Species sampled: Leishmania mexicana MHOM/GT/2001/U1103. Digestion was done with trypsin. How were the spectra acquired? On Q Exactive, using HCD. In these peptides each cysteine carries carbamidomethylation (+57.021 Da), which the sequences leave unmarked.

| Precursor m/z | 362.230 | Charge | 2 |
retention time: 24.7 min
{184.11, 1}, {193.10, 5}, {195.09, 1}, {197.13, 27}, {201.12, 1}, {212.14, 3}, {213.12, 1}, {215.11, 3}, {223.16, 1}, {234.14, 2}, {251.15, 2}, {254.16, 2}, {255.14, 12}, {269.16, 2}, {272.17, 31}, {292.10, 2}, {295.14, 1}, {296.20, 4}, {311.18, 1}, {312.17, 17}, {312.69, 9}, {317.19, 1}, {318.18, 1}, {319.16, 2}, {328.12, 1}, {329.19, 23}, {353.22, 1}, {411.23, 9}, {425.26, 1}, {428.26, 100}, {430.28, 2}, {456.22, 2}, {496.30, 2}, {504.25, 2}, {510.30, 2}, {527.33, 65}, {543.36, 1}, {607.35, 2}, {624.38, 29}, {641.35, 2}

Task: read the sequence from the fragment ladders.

For the precursor at m/z 362.230 in charge state 2+, the neutral mass is 722.445 Da.

From a start of water plus a proton (19.018), the y ions read from the C-terminal end:
y2 272.17: +253.15 = a gap that could be P + R
y3 329.19: +57.02 = G
y4 428.26: +99.07 = V
y5 527.33: +99.07 = V
y6 624.38: +97.05 = P
What is left from the last y ion to MH+: 99.07 = V

b ions: N-terminus first, starting mass one proton (1.007):
b2 197.13: +196.12 = a gap that could be P + V
b3 296.20: +99.07 = V

These singly charged ions give only part of the sequence: VPVVG<gap 253.15>.

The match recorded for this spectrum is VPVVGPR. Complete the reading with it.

253.15 Da is PR, whose residues add up to 253.154.
Whole peptide: calculated 722.444 Da, measured 722.445.

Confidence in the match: 0.99
Assigned peaks: 197.13 b2; 254.16 y2-18; 255.14 y2-17; 272.17 y2; 296.20 b3; 312.17 y3-17; 312.69 y6^2; 329.19 y3; 353.22 internal-PVVG; 411.23 y4-17; 428.26 y4; 510.30 y5-17; 527.33 y5; 607.35 y6-17; 624.38 y6